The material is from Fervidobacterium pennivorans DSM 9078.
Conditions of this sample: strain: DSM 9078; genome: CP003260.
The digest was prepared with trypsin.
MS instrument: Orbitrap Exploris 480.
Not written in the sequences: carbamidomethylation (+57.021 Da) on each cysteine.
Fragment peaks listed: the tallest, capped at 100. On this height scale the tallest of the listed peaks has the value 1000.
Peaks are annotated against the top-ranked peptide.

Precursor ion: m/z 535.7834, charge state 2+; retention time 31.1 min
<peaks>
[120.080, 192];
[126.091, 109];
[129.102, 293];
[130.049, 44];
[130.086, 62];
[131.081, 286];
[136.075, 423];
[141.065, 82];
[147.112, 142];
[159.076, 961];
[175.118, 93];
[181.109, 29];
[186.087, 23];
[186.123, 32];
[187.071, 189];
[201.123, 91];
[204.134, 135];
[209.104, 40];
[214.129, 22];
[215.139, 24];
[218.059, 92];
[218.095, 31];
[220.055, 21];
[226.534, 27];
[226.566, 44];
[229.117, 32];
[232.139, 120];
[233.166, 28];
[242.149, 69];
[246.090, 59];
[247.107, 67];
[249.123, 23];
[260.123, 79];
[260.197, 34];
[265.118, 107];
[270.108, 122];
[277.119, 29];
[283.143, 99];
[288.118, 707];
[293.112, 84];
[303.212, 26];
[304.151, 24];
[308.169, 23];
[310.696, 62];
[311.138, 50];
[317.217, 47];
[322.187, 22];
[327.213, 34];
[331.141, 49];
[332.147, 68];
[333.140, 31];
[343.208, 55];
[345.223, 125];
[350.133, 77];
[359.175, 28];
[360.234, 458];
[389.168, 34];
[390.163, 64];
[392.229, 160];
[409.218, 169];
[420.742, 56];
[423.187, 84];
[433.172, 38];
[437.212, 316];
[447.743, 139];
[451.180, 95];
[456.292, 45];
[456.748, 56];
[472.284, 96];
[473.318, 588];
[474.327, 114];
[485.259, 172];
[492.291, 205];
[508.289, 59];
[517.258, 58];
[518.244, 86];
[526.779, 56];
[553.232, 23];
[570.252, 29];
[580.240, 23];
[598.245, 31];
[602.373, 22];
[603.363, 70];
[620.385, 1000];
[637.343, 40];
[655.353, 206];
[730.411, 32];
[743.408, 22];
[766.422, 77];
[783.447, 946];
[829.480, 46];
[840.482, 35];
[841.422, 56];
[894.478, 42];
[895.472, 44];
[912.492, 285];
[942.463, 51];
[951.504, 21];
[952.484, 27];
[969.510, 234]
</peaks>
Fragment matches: 620.39 = y5+; 159.08 = b2+; 783.45 = y6+; 288.12 = b3+; 473.32 = y4+; 360.23 = y3+; 136.08 = imm Y; 129.10 = y1-H2O+; 131.08 = a2+; 912.49 = y7+; 969.51 = y8+; 120.08 = imm F; 187.07 = int(GE); 485.26 = y8++; 392.23 = y6++; 147.11 = y1+; 447.74 = y7-H2O++; 270.11 = b3-H2O+; 265.12 = int(EY-CO); 283.14 = int(YF-CO); 451.18 = b4+; 423.19 = a4+; 293.11 = int(EY); 141.07 = b2-H2O+; 260.12 = a3+; 350.13 = int(GEY); 766.42 = y6-NH3+; 603.36 = y5-NH3+; 130.09 = y1-NH3+; 310.70 = y5++; 526.78 = p-H2O++; 456.75 = y7++; 343.21 = y3-NH3+; 311.14 = int(YF); 456.29 = y4-NH3+; 894.48 = y7-H2O+; 433.17 = b4-H2O+; 327.21 = int(IGR); 598.25 = b5+; 570.25 = a5+; 952.48 = y8-NH3+; 303.21 = y2+; 580.24 = b5-H2O+; 214.13 = int(GR); 951.50 = y8-H2O+
Best hit: TGEYFIGRK
Certainty: 0.99
Modified residues: none
Elemental formula: C49H75N13O14
Monoisotopic mass: 1069.5556 Da
Error: -3.2 ppm
Intensity explained: 71%
Backbone bonds with an ion: 8 of 8
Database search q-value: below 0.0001
Source protein: Glutamine synthetase, type I (Ferpe_1870, H9UEH6)
Species: Fervidobacterium pennivorans
Observed mass: 1069.552 Da
Order not fixed by the main ion series: none